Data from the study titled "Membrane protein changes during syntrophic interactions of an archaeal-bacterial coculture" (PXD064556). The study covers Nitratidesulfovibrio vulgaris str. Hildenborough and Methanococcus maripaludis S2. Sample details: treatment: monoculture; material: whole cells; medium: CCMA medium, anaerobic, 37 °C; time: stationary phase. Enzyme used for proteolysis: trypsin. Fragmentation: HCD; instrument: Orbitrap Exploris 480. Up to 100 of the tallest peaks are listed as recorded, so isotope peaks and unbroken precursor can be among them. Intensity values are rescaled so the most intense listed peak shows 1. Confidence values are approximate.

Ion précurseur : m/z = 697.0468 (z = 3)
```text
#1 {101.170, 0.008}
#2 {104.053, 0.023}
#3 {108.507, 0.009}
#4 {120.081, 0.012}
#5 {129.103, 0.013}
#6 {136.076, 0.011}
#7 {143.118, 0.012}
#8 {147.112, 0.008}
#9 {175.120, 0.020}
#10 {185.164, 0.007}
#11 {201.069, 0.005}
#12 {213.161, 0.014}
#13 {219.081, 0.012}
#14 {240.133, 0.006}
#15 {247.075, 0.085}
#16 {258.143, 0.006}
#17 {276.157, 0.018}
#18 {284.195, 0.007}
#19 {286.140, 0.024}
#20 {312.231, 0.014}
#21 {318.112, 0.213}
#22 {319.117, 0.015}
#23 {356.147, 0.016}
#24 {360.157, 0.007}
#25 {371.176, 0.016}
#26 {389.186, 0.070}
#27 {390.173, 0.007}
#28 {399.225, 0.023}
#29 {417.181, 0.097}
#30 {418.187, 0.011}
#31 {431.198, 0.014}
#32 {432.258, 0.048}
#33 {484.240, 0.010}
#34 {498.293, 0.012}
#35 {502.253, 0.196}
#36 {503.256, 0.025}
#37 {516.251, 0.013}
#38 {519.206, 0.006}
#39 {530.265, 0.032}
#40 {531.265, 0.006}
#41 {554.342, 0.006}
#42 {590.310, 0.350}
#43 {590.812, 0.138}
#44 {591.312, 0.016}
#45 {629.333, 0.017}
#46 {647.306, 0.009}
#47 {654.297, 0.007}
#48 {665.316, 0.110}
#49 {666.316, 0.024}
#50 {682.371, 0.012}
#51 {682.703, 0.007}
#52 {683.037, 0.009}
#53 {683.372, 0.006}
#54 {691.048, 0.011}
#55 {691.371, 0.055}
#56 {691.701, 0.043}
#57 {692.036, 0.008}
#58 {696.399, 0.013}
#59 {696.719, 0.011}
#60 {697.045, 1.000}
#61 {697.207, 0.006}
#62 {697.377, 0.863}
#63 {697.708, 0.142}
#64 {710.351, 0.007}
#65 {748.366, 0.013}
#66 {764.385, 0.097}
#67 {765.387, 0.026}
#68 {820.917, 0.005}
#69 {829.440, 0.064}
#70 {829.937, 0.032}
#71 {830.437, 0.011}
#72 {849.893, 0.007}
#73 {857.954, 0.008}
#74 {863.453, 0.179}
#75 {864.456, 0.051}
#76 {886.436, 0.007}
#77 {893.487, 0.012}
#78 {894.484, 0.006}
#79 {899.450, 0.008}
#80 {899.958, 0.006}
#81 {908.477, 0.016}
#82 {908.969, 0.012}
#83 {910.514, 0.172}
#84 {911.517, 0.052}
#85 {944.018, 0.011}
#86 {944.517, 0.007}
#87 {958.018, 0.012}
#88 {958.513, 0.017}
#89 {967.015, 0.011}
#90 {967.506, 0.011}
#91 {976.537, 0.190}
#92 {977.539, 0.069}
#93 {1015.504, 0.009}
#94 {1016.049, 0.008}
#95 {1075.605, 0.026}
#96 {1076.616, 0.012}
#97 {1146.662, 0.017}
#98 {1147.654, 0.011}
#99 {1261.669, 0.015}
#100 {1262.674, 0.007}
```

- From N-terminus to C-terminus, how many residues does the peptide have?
  Number of residues: 18.

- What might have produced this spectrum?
  RLVNALQDIRAEYDGTVR
Reliability: 99%
Runners-up: none

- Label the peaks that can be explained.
  - 136.076: Y immonium
- 175.120: y1
- 240.133: GTV-H2O internal
- 258.143: GTV internal
- 432.258: y4
- 530.265: y5-NH3
- 531.265: y5-NH3 iso1
- 554.342: b5
- 590.310: y10^2
- 590.812: y10^2 iso1
- 591.312: y10^2 iso2
- 691.048: precursor-H2O^3
- 691.371: precursor-NH3^3
- 691.701: precursor-NH3^3 iso1
- 692.036: precursor-NH3^3 iso2
- 697.045: precursor^3
- 697.377: precursor^3 iso1
- 697.708: precursor^3 iso2
- 710.351: y6
- 820.917: b14-NH3^2
- 829.440: b14^2
- 829.937: b14^2 iso1
- 830.437: b14^2 iso2
- 857.954: b15^2
- 893.487: b8-NH3
- 894.484: b8-NH3 iso1
- 908.477: b16^2
- 910.514: b8
- 911.517: b8 iso1
- 958.018: b17^2
- 958.513: y17-NH3^2
- 967.015: y17^2
Looks chimeric with: MDAVIVVYPEEK/2 at m/z 696.86, with y1 147.112, b2 247.075, y2 276.157, b3 318.112, b4 417.181, y4 502.253, b6 629.333, y5 665.316, y6 764.385, y7 863.453, y8 976.537, y9 1075.605, y11 1261.669